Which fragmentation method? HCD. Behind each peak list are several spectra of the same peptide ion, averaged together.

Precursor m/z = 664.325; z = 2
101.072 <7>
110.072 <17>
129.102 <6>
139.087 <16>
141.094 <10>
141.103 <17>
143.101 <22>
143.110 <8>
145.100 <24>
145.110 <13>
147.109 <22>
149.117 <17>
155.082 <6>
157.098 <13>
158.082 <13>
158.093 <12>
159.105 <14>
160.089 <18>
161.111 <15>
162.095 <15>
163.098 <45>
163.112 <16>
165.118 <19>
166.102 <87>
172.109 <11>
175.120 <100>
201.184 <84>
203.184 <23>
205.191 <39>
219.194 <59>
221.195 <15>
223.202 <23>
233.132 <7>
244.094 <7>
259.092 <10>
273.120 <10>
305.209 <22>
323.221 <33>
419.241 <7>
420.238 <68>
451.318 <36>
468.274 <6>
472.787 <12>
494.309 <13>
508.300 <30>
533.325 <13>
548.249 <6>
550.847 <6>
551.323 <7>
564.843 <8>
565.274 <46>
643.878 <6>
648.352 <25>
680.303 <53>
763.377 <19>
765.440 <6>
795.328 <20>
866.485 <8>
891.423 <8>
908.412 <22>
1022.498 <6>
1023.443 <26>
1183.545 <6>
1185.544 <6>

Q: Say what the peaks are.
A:
- 175.120: y1
- 565.274: y4
- 680.303: y5
- 795.328: y6
- 908.412: y7
- 420.238: b1
- 533.325: b2
- 648.352: b3
- 763.377: b4
- 158.093: y1-NH3
- 273.120: y2-NH3
- 548.249: y4-NH3
- 101.072: imm. Q
- 305.209: whole tag

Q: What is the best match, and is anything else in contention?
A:
1. (+304.21)-DLN(+0.98)DQFDR, probability 0.99

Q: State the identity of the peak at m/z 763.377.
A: The ion b4 accounts for m/z 763.377: the first 4 residues (DLND), charge 1+.